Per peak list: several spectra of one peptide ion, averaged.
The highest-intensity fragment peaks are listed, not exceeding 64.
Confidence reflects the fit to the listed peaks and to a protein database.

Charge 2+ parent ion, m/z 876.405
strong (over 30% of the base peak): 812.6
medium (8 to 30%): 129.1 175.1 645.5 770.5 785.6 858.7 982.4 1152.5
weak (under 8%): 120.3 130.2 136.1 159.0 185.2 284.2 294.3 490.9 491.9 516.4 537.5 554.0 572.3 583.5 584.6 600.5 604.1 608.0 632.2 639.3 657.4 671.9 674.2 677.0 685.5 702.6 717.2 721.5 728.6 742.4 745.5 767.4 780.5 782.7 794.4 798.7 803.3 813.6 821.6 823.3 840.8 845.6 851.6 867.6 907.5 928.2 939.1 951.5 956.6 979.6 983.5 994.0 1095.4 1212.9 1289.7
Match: FSLDHGIMASSENSTR (high)
Formula: C72H114N22O27S
Share of listed intensity explained: 24%
Fragment matches: 175.1 = y1; 780.5 = y7; 982.4 = y9; 1095.4 = y10; 1152.5 = y11; 1289.7 = y12; 645.5 = y12++; 657.4 = b6; 770.5 = b7; 639.3 = b6-H2O; 572.3 = a5; 742.4 = a7; 983.5 = y9 isotope

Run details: The analysed material came from Zea mays. Fragmentation was carried out by HCD. Fragment masses are of low resolution, good to about 0.5 m/z.